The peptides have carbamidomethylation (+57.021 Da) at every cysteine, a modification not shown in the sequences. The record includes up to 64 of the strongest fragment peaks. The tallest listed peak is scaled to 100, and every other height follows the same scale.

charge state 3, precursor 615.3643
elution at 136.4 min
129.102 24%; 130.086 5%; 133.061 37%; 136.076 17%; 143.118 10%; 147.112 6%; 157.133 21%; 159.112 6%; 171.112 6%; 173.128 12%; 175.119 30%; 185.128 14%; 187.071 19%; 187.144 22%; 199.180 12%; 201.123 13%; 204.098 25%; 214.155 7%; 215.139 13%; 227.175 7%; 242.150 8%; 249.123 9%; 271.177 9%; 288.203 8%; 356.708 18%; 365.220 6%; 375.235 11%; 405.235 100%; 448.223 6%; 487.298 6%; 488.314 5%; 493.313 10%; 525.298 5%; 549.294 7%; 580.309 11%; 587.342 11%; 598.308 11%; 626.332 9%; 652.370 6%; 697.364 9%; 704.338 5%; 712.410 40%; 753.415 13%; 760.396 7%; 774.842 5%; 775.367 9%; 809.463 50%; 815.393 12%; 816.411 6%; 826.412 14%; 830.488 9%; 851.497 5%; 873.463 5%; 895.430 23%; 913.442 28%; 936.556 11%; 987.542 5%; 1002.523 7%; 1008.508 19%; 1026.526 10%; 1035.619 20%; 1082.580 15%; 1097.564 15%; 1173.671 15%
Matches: {"ALTSGLKPPAVPPQAQLR": "fairly high"}
Formula: C83H142N24O23
Monoisotopic mass: 1843.0680 Da
Bond coverage: 8 of 17
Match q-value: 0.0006
Residues the ladder does not order: A1-L2, T3-K7, P8-A10, P13-Q14, A15-Q16
Annotated peaks:
  175.119 y(1) +R
  288.203 y(2) +L
  487.298 y(4) +AQ
  712.410 y(6) +PQ
  356.708 y(6) 2+
  809.463 y(7) +P
  405.235 y(7) 2+
  1173.671 y(11)
  587.342 y(11) 2+
  830.488 y(16) 2+
  185.128 b(2) +AL
  936.556 b(10)
  1035.619 b(11) +V
  271.177 y(2)-NH3
  525.298 b(6)-H2O
  157.133 a(2)
  365.220 int PPAV

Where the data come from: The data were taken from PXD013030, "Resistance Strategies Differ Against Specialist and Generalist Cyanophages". Recorded for this sample: organism: Synechococcus; treatment: uninfected. Digestion protease: trypsin. Tandem mass spectra were obtained on Q Exactive by means of HCD fragmentation.